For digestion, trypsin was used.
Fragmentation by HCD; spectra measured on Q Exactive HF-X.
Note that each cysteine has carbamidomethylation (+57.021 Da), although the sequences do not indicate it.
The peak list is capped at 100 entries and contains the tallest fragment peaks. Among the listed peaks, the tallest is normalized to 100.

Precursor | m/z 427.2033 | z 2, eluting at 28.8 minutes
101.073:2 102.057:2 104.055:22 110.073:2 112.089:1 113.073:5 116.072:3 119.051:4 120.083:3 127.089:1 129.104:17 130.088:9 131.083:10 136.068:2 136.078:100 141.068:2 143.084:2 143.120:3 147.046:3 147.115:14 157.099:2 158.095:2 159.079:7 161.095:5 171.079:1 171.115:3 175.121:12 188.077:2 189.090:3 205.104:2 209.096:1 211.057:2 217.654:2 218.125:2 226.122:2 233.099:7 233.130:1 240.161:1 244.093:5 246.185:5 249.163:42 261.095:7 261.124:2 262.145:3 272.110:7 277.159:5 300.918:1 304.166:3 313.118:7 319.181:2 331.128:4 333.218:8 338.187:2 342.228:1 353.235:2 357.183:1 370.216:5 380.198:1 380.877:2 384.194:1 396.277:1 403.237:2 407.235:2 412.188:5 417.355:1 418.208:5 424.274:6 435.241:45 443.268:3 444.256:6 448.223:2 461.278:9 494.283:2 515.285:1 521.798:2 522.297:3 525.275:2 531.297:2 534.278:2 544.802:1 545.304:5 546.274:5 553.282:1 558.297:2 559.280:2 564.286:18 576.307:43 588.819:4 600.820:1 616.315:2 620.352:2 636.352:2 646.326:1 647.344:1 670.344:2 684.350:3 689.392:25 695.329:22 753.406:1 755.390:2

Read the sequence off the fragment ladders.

The precursor sits at m/z 427.2033 with charge 2+, so the neutral mass is 852.392 Da.

The y-ion series, read from the C-terminus, with a start of 19.018 (water plus a proton):
y1 175.121: +156.103 = R
y2 338.187: +163.066 = Y
y3 435.241: +97.054 = P
y4 564.286: +129.045 = E
y5 695.329: +131.043 = M
MH+ minus the last y ion: 158.07 = a gap that may be A + S, or G + T (this step gives no order)

Reading, N- to C-terminus: <158.07>MEPYR (unresolved stretches are given as masses).

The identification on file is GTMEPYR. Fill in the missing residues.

158.07: GT, 158.069 by calculation
The peptide's calculated mass is 852.380 Da.

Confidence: 0.98
Fragment ions:
102.057 → E immonium
104.055 → M immonium
112.089 → R-NH3 immonium
131.083 → a_2
136.078 → Y immonium
141.068 → b_2-H2O
158.095 → y_1-NH3
159.079 → b_2
175.121 → y_1
205.104 → internal-TM-CO
233.099 → internal-TM
261.095 → internal-ME
272.110 → b_3-H2O
338.187 → y_2
435.241 → y_3
546.274 → y_4-H2O
564.286 → y_4
695.329 → y_5